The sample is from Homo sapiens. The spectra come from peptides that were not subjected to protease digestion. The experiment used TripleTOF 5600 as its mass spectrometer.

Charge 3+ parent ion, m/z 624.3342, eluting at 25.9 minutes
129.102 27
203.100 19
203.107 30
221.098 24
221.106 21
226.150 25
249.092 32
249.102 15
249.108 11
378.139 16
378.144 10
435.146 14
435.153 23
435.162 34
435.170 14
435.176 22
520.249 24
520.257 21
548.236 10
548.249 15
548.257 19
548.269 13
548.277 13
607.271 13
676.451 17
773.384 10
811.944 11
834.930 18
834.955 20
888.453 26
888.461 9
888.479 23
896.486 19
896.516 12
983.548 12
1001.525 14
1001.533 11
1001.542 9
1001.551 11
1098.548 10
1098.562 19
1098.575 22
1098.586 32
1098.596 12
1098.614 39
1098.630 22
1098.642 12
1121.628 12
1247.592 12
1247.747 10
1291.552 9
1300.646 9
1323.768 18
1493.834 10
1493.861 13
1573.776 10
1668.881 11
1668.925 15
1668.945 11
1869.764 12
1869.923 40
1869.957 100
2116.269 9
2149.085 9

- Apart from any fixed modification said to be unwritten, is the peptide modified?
  Yes. Modification list: cyclisation to pyroglutamate on the N-terminus.

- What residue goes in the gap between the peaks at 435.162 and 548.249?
  The two peaks differ by 113.087; this matches leucine or isoleucine (L/I), residue mass 113.084.

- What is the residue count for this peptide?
  Length: 16 residues.

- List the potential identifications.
  (pyro)-QHEGLPKPLTLRWEPS - secure

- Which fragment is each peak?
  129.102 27 n/a
203.100 19 y2
203.107 30 n/a
221.098 24 n/a
221.106 21 a2
226.150 25 n/a
249.092 32 n/a
249.102 15 b2
249.108 11 n/a
378.139 16 b3
378.144 10 n/a
435.146 14 n/a
435.153 23 n/a
435.162 34 b4
435.170 14 n/a
435.176 22 n/a
520.249 24 a5
520.257 21 n/a
548.236 10 n/a
548.249 15 b5
548.257 19 n/a
548.269 13 n/a
548.277 13 n/a
607.271 13 n/a
676.451 17 n/a
773.384 10 b7
811.944 11 y14^2+
834.930 18 n/a
834.955 20 b14^2+
888.453 26 n/a
888.461 9 y7
888.479 23 n/a
896.486 19 n/a
896.516 12 n/a
983.548 12 b9
1001.525 14 n/a
1001.533 11 n/a
1001.542 9 y8
1001.551 11 n/a
1098.548 10 n/a
1098.562 19 n/a
1098.575 22 n/a
1098.586 32 n/a
1098.596 12 y9
1098.614 39 n/a
1098.630 22 n/a
1098.642 12 n/a
1121.628 12 n/a
1247.592 12 n/a
1247.747 10 n/a
1291.552 9 n/a
1300.646 9 n/a
1323.768 18 y11
1493.834 10 n/a
1493.861 13 y13
1573.776 10 n/a
1668.881 11 b14
1668.925 15 n/a
1668.945 11 n/a
1869.764 12 n/a
1869.923 40 n/a
1869.957 100 n/a
2116.269 9 n/a
2149.085 9 n/a

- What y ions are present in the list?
  y2, y7, y8, y9, y11, y13 and y14.

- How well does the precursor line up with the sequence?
  That is an error of +3.8 ppm, since the calculated m/z is 624.3319.

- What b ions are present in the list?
  b2, b3, b4, b5, b7, b9 and b14.

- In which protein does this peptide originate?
  HLA class I histocompatibility antigen, B alpha chain (HLA-B, P01889), residues 286 to 301.